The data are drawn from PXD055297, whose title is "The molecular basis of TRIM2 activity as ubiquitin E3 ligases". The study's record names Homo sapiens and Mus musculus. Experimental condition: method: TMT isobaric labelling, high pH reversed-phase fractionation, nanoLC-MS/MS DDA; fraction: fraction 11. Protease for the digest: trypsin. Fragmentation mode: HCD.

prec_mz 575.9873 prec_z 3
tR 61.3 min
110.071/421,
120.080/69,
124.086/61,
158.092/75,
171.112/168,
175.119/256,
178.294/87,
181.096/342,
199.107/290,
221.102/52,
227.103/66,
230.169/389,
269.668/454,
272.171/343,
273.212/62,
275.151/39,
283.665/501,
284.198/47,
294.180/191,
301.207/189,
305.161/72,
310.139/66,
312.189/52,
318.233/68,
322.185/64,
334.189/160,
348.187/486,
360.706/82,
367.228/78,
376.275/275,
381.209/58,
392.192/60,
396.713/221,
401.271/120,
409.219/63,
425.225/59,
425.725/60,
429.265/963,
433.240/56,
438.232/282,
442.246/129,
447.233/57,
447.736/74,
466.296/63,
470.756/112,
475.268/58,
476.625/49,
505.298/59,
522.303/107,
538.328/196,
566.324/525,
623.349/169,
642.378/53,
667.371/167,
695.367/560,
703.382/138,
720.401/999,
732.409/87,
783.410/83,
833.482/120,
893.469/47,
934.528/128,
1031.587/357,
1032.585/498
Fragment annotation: 110.071 -> imm H; 120.080 -> imm F; 158.092 -> y1-17; 171.112 -> internal PT-28; 175.119 -> y1; 181.096 -> internal PT-18; 199.107 -> internal PT; 227.103 -> internal EP; 230.169 -> whole tag; 273.212 -> a1; 275.151 -> b3-17^2; 283.665 -> b3^2; 294.180 -> internal PTL-18; 301.207 -> b1; 305.161 -> y2-17; 312.189 -> internal PTL; 322.185 -> y2; 348.187 -> b4^2; 360.706 -> y6^2; 392.192 -> y3-17; 396.713 -> b5^2; 401.271 -> a2; 409.219 -> y3; 429.265 -> b2; 438.232 -> b6-18^2; 447.233 -> b6^2; 522.303 -> y4; 538.328 -> a3; 566.324 -> b3; 623.349 -> y5; 667.371 -> a4; 695.367 -> b4; 703.382 -> y6-17; 720.401 -> y6; 833.482 -> y7; 893.469 -> b6; 934.528 -> y8; 1031.587 -> y9
Sequences that fit:
  [TMT6plex]-AQHEPTLPTLSFR (99%)
Mods: a TMT 6/10/11-plex tag on the N-terminus; Mass error: -0.7 ppm; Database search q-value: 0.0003; Measured neutral mass: 1724.940 Da; Residues whose order the peaks leave open: none